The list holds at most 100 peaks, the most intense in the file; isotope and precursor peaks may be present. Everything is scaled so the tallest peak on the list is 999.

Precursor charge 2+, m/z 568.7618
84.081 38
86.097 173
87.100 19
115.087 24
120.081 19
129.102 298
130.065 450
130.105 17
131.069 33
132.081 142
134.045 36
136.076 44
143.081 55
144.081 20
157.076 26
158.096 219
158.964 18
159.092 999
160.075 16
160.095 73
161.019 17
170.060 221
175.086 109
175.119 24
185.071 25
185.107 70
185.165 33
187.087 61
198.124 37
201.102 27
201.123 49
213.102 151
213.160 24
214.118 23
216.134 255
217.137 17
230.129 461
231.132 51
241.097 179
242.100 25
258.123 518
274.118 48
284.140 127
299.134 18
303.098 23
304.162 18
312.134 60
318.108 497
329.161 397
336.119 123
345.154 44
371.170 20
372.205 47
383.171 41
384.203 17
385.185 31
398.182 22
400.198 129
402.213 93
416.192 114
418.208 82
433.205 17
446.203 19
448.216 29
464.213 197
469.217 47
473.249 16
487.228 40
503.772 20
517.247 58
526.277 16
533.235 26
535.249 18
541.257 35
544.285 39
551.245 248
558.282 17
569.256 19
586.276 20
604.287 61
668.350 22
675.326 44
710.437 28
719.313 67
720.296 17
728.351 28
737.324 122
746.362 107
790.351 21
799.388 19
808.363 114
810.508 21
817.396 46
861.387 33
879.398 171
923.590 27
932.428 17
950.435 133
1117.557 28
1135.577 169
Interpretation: WAAAWSKW(+15.99)D
Certainty: 0.75
Competing matches: anything else (0.25)
Precursor neutral mass: 1135.509 Da
Fragment ions: 159.092 is immonium W, 258.123 is b2, 318.108 is y2-18, 230.129 is a2, 329.161 is b3, 216.134 is internal-SK, 551.245 is y4, 464.213 is y3, 879.398 is y7, 950.435 is y8, 400.198 is b4, 336.119 is y2, 737.324 is y5, 416.192 is internal-AAWS, 808.363 is y6, 402.213 is internal-WSK, 418.208 is internal-SKW(+15.99), 160.095 is immonium W isotope, 719.313 is y5-18, 604.287 is internal-WSKW(+15.99), 143.081 is internal-AA, 231.132 is a2 isotope, 274.118 is internal-WS, 372.205 is a4, 345.154 is internal-AWS, 84.081 is immonium K-17, 198.124 is internal-SK-18, 134.045 is y1, 861.387 is y7-18, 533.235 is y4-18, 115.087 is internal-AA-28, 214.118 is internal-AAA, 790.351 is y6-18, 586.276 is b5, 446.203 is y3-18, 217.137 is internal-SK isotope, 720.296 is y5-17, 932.428 is y8-18, 384.203 is internal-WSK-18, 558.282 is a5, 473.249 is internal-AWSK

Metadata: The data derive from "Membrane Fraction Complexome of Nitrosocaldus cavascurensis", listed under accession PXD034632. Sample species: Candidatus Nitrosocaldus cavascurensis. Recorded for this sample: material: cell membrane fraction; medium: freshwater medium with 1 mM ammonium chloride and 1 mM pyruvate; setting: bioreactor batch culture at 68 °C, pH 7.0; extract: n-dodecyl-beta-D-maltoside solubilized membrane proteins, blue-native PAGE gel bands. Enzyme: trypsin. Measurements were performed with Q Exactive HF as the instrument. Charge deconvolution was applied to those fragments whose charge was readable.